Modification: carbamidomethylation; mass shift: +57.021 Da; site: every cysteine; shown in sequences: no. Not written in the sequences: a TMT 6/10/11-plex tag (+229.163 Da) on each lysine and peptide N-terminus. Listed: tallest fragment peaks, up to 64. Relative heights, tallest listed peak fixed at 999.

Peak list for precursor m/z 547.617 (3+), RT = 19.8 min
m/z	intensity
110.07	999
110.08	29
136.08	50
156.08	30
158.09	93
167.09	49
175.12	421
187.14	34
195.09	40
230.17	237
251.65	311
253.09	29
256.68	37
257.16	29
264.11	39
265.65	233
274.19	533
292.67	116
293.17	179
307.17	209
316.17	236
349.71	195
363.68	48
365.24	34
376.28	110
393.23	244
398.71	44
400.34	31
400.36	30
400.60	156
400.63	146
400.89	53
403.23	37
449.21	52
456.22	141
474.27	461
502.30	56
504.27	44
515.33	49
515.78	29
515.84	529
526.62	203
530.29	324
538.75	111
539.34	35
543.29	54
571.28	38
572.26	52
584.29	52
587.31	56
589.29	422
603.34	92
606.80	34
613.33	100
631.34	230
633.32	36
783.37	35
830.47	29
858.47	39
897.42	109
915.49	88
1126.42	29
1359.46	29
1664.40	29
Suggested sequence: YHTINGHN[Deamidated]AEVR
Confidence: 0.99
Modified residues: deamidation on N8; Share of listed intensity explained: 66%; Bonds covered: 11 of 11; Precursor neutral mass: 1639.829 Da; Order not fixed by the main ion series: none
Assignments: immonium H (110.07), y2 (274.19), y4 (474.27), y5 (589.29), y1 (175.12), b2 (530.29), b1 (393.23), tag ion (230.17), b3++ (316.17), b2++ (265.65), b3 (631.34), b3-H2O++ (307.17), y8 (897.42), b3-H2O (613.33), y1-NH3 (158.09), a3 (603.34), b6 (915.49), a2 (502.30), y5-NH3 (572.26), y8++ (449.21), b8++ (584.29), immonium Y (136.08), int. GH-CO (167.09), y6++ (363.68), int. GH (195.09), b5 (858.47), y5-H2O (571.28), y3 (403.23), y7 (783.37), a1 (365.24), int. HN[Deamidated] (253.09), y2-NH3 (257.16), a5 (830.47)

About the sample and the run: The sample analysed here came from Rattus norvegicus. Proteolytic enzyme: trypsin. The peptide ions were fragmented by HCD; the mass spectrometer was Q Exactive.